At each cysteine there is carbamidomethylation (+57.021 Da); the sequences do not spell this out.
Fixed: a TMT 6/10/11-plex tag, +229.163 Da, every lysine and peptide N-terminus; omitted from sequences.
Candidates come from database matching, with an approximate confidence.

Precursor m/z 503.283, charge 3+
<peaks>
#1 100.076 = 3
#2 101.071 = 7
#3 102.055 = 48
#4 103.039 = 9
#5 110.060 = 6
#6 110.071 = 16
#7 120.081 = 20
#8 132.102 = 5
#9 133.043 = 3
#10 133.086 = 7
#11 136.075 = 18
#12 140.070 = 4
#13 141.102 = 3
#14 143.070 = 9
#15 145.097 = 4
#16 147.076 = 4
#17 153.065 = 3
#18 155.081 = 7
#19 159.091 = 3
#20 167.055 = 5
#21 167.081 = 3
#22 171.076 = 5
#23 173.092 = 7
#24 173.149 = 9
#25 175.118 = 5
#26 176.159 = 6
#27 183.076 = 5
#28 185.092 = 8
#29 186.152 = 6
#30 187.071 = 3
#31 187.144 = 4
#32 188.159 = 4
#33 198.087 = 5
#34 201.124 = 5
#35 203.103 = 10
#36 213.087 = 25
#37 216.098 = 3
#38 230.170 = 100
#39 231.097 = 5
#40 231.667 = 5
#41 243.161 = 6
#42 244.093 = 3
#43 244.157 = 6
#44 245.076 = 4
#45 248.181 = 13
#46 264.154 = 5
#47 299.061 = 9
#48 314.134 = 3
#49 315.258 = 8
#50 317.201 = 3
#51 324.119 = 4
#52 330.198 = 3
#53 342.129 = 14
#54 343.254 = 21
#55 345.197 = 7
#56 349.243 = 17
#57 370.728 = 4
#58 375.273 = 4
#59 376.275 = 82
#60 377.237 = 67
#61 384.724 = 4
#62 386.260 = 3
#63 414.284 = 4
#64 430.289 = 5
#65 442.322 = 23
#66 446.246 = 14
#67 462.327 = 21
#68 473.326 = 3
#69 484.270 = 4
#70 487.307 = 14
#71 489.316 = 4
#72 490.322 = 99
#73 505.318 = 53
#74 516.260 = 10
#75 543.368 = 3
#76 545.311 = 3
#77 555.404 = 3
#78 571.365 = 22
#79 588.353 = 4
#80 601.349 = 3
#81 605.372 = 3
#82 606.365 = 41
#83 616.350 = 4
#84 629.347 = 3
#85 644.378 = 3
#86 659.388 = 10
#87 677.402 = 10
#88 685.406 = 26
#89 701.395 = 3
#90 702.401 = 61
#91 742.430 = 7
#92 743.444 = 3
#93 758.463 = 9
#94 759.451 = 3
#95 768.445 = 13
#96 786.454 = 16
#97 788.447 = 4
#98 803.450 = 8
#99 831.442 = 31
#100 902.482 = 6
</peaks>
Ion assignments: [(230.170, "whole tag"), (490.322, "b2"), (376.275, "y1"), (377.237, "b1"), (702.401, "b4"), (505.318, "y2"), (102.055, "imm(E)"), (606.365, "y3"), (831.442, "b5"), (213.087, "int(PD)"), (462.327, "a2"), (120.081, "imm(F)"), (349.243, "a1"), (342.129, "int(PDE)"), (487.307, "y2-18"), (203.103, "int(TE-28)"), (677.402, "y4"), (659.388, "y4-18"), (185.092, "int(PD-28)"), (803.450, "a5"), (155.081, "int(AT-18)"), (173.092, "int(AT)"), (244.157, "y2-18^2+"), (902.482, "b6"), (231.097, "int(TE)"), (145.097, "int(AT-28)"), (245.076, "int(DE)"), (588.353, "y3-18"), (324.119, "int(PDE-18)"), (330.198, "y4-18^2+")]
Interpretation: FIPDEATEK (prob. 0.99)
Intensity explained: 63%; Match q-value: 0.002; Protein: Secretoglobin family 2A member 2 (F6RVI6); Organism: Equus caballus; Order taken from the database: P3-D4

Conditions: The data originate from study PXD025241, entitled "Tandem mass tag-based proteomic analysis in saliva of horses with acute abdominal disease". Biological source: Equus caballus. Sample details: material: saliva; mixed conditions: acute abdominal disease and healthy horses with pooled internal standard. Digestion enzyme: trypsin. Mass spectrometer used: Q Exactive Plus.